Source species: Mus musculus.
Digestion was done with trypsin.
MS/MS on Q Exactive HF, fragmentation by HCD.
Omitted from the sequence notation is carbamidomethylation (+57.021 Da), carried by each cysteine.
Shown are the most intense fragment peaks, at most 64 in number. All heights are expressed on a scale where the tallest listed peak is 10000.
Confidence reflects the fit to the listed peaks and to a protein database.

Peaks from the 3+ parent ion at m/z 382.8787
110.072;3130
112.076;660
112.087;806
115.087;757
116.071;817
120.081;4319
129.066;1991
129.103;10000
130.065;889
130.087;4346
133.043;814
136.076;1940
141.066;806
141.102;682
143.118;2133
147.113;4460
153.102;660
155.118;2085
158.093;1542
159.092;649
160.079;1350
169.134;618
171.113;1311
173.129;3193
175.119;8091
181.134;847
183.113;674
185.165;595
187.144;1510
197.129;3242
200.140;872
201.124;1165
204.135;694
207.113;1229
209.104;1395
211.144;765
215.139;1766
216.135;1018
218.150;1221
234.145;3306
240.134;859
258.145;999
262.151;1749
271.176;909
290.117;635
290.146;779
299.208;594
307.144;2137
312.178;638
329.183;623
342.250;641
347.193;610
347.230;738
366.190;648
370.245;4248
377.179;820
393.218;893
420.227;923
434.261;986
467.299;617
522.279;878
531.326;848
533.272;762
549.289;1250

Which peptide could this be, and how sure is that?
KAVAPMDSLSK, 99%

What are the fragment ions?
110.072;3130 n/a
112.076;660 n/a
112.087;806 n/a
115.087;757 n/a
116.071;817 n/a
120.081;4319 n/a
129.066;1991 n/a
129.103;10000 y1-18
130.065;889 n/a
130.087;4346 y1-17
133.043;814 n/a
136.076;1940 n/a
141.066;806 n/a
141.102;682 b3-18^2
143.118;2133 n/a
147.113;4460 y1
153.102;660 n/a
155.118;2085 n/a
158.093;1542 n/a
159.092;649 n/a
160.079;1350 n/a
169.134;618 n/a
171.113;1311 n/a
173.129;3193 n/a
175.119;8091 n/a
181.134;847 n/a
183.113;674 b2-17
185.165;595 n/a
187.144;1510 n/a
197.129;3242 n/a
200.140;872 b2
201.124;1165 n/a
204.135;694 n/a
207.113;1229 n/a
209.104;1395 n/a
211.144;765 n/a
215.139;1766 n/a
216.135;1018 y2-18
218.150;1221 n/a
234.145;3306 y2
240.134;859 n/a
258.145;999 n/a
262.151;1749 n/a
271.176;909 n/a
290.117;635 n/a
290.146;779 n/a
299.208;594 b3
307.144;2137 n/a
312.178;638 n/a
329.183;623 n/a
342.250;641 a4
347.193;610 n/a
347.230;738 y3
366.190;648 n/a
370.245;4248 b4
377.179;820 n/a
393.218;893 n/a
420.227;923 n/a
434.261;986 y4
467.299;617 b5
522.279;878 n/a
531.326;848 n/a
533.272;762 n/a
549.289;1250 y5

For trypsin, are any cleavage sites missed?
The count is 1, after K1.